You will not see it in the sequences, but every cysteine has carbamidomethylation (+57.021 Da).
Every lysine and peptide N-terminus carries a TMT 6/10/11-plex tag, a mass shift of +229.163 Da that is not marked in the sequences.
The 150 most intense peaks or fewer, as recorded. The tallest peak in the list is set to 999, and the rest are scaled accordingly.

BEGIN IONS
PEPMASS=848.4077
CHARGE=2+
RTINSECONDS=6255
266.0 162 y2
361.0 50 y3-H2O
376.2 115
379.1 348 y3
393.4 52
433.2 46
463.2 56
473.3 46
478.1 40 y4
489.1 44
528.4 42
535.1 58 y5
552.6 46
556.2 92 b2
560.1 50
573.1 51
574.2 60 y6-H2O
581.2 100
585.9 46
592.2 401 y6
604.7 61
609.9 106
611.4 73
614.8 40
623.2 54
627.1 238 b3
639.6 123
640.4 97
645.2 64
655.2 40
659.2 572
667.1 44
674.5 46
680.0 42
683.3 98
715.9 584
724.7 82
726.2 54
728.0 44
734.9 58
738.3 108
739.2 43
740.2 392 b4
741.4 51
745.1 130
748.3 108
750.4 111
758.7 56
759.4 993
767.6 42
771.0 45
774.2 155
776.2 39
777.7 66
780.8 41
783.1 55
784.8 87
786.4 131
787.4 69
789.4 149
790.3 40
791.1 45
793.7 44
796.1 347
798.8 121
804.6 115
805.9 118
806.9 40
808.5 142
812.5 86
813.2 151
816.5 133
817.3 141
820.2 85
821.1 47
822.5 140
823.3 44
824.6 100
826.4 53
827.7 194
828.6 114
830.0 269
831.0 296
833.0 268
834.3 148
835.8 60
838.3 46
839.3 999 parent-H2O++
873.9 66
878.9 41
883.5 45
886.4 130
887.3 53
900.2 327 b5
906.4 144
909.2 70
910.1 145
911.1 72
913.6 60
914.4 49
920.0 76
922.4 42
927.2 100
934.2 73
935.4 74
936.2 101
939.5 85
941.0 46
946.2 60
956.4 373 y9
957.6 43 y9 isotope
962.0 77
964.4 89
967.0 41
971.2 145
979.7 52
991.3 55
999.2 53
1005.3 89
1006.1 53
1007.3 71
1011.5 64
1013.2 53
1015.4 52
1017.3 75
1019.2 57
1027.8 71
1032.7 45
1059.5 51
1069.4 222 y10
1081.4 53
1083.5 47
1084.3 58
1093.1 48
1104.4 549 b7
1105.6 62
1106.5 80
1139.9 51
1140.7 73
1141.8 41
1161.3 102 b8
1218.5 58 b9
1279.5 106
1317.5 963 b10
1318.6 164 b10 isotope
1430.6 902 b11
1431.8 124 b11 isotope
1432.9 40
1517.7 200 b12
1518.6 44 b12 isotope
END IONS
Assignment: YYALCGFGGVLSC
Confidence: 0.99
Lower-ranked matches: -
PTMs: only the fixed ones
Calculated mass: 1694.7999 Da
Precursor error: +0.5 ppm
Share of listed intensity explained: 36%
Backbone bonds with an ion: 10 of 12
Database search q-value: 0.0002
Protein match: Solute carrier family 25 member 3 (Slc25a3, Q8VEM8)
Location: 59-71
Organism: Mus musculus
Measured neutral mass: 1694.801 Da
Termini: one end was not made by the enzyme

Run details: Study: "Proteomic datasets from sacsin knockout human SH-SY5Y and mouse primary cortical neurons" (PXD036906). The sample was taken from Mus musculus. Proteolysis: trypsin. Fragmented using CID. Fragments were measured at unit resolution, so match them within 0.5 m/z.